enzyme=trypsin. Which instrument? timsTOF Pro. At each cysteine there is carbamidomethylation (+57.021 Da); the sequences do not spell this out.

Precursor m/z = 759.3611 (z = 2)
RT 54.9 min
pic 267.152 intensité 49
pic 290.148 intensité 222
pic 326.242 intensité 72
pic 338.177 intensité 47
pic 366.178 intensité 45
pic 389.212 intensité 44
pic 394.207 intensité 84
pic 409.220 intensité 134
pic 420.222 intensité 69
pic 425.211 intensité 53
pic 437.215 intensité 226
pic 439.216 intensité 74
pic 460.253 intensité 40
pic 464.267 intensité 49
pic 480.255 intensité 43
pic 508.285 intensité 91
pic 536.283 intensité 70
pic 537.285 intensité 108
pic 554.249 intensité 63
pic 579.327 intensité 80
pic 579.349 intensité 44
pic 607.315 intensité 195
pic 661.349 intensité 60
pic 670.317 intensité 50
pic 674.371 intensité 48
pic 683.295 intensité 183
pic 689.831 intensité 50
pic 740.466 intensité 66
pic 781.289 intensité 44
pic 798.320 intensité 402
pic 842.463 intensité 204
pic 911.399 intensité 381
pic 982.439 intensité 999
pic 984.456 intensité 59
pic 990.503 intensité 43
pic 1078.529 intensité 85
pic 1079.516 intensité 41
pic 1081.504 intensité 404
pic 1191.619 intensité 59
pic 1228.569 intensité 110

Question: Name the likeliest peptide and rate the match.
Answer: AAFFVALDEESYR
Assignment confidence: 99%

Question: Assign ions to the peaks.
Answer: y2 338.177, y3 425.211, y4 554.249, y5 683.295, y6 798.320, y7 911.399, y8 982.439, y9 1081.504, y10 1228.569, b3 290.148, b4 437.215, b5 536.283, b6 607.315, y6-NH3 781.289, a4 409.220, a5 508.285, a6 579.327, internal AFF 366.178, internal FFV 394.207

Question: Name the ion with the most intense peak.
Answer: m/z 982.439 = y8; the last 8 residues (ALDEESYR), charge 1+.

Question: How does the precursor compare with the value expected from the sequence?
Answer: The calculated m/z equals 759.3672; accordingly, the error equals -8.0 ppm.

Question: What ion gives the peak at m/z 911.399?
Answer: The peak at m/z 911.399 is the ion y7, which here means the last 7 residues (LDEESYR), charge 1+.